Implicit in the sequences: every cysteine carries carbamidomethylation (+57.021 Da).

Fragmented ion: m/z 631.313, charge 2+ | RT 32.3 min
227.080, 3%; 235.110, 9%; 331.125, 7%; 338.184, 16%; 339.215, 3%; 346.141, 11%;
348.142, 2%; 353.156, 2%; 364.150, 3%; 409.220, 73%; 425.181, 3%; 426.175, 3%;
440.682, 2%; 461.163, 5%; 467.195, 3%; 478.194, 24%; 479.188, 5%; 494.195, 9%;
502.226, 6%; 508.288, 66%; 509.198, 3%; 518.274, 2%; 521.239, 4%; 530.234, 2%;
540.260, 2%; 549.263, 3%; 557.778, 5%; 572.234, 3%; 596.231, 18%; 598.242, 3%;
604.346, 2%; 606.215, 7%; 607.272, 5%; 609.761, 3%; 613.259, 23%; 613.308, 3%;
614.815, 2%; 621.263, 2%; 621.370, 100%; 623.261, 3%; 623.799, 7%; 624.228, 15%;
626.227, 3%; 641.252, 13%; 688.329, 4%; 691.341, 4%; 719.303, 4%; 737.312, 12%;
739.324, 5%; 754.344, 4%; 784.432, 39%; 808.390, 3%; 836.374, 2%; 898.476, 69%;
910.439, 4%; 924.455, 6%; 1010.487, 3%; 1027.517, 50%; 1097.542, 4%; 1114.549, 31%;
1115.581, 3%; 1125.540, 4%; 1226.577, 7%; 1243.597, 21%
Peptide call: FSQ[Deamidated]NYLVAYR 99%
Modifications: deamidation on Q3
Elemental formula: C59H84N14O17
Backbone bonds with an ion: 8 of 9
Precursor neutral mass: 1260.611 Da
Marked peaks:
338.184,y2
409.220,y3
508.288,y4
621.370,y5
784.432,y6
898.476,y7
1027.517,y8
1114.549,y9
557.778,y9 2+
235.110,b2
364.150,b3
478.194,b4
641.252,b5
754.344,b6
924.455,b8
604.346,y5-NH3
1010.487,y8-NH3
1097.542,y9-NH3
549.263,y9-NH3 2+
346.141,b3-H2O
461.163,b4-NH3
624.228,b5-NH3
737.312,b6-NH3
836.374,b7-NH3
613.259,a5
331.125,internal SQ[Deamidated]N

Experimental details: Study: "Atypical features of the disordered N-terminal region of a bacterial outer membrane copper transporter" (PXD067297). Sample from Caulobacter vibrioides NA1000. Sample details: strain: NA1000; medium: PYE. enzyme=trypsin. Spectrometer: timsTOF Pro.